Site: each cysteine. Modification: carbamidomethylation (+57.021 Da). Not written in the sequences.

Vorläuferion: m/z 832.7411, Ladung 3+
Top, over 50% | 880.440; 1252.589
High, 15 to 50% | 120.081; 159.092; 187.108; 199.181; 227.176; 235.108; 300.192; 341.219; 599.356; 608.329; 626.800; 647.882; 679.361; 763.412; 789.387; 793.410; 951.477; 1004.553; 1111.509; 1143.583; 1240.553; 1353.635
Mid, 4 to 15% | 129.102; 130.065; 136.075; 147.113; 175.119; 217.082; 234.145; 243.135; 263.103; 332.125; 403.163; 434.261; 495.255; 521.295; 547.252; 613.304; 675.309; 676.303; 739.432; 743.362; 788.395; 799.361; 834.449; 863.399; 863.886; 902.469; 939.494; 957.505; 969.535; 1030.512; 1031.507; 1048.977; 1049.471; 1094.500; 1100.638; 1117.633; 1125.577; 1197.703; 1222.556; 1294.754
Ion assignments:
- y1+, 147.113
- y2+, 234.145
- y4+, 434.261
- y5+, 521.295
- y6+, 608.329
- y7+, 679.361
- y8+, 793.410
- y9+, 880.440
- y10+, 951.477
- y11+, 1111.509
- y12+, 1240.553
- y13+, 1353.635
- b2+, 227.176
- b8+, 739.432
- b10+, 957.505
- b11+, 1143.583
- y1-H2O+, 129.102
- y11-H2O++, 547.252
- y12-H2O+, 1222.556
- b10-H2O+, 939.494
- b11-H2O+, 1125.577
- a2+, 199.181
- int(LE), 243.135
- int(LEC), 403.163
- immonium W, 159.092
Best candidate: LLSSPAGLSMWLECASNASSSLSK (high, 99%)
Formula: C106H174N28O37S2; Error: -0.9 ppm; Explained intensity: 44%; Bonds covered: 15 of 23; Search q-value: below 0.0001; Organism: Toxoplasma gondii; Order not fixed by the main ion series: S3-L8, S9-M10, S21-L22
Looks chimeric with: SVLIPEQVADFFDGK [z=2] - b2+ 187.108, b3+ 300.192, y5+ 613.304, y7+ 799.361, y11+ 1252.589

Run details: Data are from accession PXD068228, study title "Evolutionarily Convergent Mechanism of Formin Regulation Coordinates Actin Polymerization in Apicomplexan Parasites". The biological source of the sample is Toxoplasma gondii ME49. Sample details: strain: ME49; extract: in-gel tryptic digest. Peptides were generated by digestion with trypsin. The mass spectrometer was Orbitrap Eclipse.